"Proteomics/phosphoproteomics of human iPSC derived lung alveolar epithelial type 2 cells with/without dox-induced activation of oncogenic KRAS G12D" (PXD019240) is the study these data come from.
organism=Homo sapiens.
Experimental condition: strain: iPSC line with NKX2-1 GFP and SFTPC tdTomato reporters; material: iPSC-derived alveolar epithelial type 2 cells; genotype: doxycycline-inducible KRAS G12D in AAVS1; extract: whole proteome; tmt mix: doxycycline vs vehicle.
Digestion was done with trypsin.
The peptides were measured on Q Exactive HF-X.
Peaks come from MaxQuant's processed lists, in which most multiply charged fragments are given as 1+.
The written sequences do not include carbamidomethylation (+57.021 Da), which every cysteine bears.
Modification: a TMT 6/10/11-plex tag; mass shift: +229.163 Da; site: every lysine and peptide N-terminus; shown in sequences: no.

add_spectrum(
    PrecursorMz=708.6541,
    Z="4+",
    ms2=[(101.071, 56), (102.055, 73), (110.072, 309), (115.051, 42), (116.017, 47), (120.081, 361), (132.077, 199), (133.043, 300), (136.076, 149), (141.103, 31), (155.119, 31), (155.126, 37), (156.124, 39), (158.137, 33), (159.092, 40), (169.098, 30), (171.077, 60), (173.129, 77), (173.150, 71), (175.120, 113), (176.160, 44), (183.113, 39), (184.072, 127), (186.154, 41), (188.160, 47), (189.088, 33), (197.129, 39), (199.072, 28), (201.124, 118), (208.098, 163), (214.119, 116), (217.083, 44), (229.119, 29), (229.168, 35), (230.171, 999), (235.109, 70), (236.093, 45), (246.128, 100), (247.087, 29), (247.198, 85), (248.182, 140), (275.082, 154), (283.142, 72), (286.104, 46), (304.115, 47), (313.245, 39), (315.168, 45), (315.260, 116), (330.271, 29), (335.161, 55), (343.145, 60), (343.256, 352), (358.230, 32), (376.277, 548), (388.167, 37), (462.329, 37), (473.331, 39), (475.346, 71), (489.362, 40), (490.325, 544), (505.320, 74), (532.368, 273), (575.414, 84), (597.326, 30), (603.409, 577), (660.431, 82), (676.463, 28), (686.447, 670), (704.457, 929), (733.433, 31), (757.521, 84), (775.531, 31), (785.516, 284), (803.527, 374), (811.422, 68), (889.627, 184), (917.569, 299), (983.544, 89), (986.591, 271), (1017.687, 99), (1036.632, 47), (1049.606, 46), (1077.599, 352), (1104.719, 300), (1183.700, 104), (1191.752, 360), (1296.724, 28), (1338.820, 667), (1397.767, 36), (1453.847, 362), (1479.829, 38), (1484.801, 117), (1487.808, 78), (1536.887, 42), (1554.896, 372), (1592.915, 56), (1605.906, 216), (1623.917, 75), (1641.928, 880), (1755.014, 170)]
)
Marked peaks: 376.277 = y1+ | 475.346 = y2+ | 532.368 = y3+ | 889.627 = y4+ | 1017.687 = y5+ | 1104.719 = y6+ | 1191.752 = y7+ | 1338.820 = y8+ | 1453.847 = y9+ | 1554.896 = y10+ | 1641.928 = y11+ | 1755.014 = y12+ | 343.256 = b1+ | 490.325 = b2+ | 603.409 = b3+ | 704.457 = b4+ | 803.527 = b5+ | 917.569 = b6+ | 1077.599 = b7+ | 1536.887 = y10-H2O+ | 1623.917 = y11-H2O+ | 686.447 = b4-H2O+ | 785.516 = b5-H2O+ | 315.260 = a1+ | 462.329 = a2+ | 575.414 = a3+ | 676.463 = a4+ | 775.531 = a5+ | 1049.606 = a7+ | 171.077 = ST-H2O internal | 173.129 = TV-CO internal | 183.113 = TV-H2O internal | 189.088 = ST internal | 199.072 = TD-H2O internal | 201.124 = TV internal | 214.119 = VN internal | 217.083 = TD internal | 235.109 = FS internal | 247.087 = NC-CO internal | 275.082 = NC internal | 286.104 = STD-H2O internal | 304.115 = STD internal | 315.168 = TVN internal | 388.167 = NCL internal | 101.071 = Q immonium | 120.081 = F immonium | 133.043 = C(cam) immonium | 230.171 = whole tag
Best candidate: IFITVNCLSTDFSSQKGVK
Estimated probability: 99%
Other possibilities: nothing close
Chemical formula: C119[13C]12H214N27[15N]3O36S
Calculated monoisotopic mass: 2830.5871 Da
Backbone bonds with an ion: 18 of 18
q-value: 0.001
Protein: Grainyhead-like protein 2 homolog (GRHL2, Q6ISB3)
Residues: 367-385